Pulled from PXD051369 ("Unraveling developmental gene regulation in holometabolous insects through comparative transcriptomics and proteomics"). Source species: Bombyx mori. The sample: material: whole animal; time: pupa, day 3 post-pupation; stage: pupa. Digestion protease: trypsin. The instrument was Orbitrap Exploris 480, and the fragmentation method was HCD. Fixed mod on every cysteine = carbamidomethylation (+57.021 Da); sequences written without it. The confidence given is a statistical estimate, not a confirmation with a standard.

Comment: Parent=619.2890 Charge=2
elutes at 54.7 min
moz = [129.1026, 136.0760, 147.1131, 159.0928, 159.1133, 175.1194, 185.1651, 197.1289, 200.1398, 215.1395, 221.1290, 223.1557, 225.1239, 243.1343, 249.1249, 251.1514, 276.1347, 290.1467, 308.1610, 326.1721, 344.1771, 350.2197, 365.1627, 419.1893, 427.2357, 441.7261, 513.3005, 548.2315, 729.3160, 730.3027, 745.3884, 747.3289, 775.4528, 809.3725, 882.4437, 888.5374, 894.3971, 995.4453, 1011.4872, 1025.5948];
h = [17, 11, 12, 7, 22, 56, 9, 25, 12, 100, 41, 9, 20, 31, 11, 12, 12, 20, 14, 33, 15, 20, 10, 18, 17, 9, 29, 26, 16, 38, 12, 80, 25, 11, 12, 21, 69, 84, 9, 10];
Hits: {"ELTFQAEEDR": 0.99}
Modified residues: none
Calculated monoisotopic mass: 1236.5622 Da
Matched intensity: 66%
Cleavages seen: 7 of 9
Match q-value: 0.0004
Neutral mass: 1236.563 Da
Order not shown by the fragments: E1-L2, Q5-A6
Fragment assignments: {"a2+": 215.1395, "y8+": 995.4453, "y6+": 747.3289, "y7+": 894.3971, "y1+": 175.1194, "int TF-CO": 221.1290, "y6-NH3+": 730.3027, "b3-H2O+": 326.1721, "b2+": 243.1343, "y4+": 548.2315, "y2+": 290.1467, "b2-H2O+": 225.1239, "y3+": 419.1893, "y6-H2O+": 729.3160, "int FQ": 276.1347, "int TF": 249.1249, "y6-H2O++": 365.1627}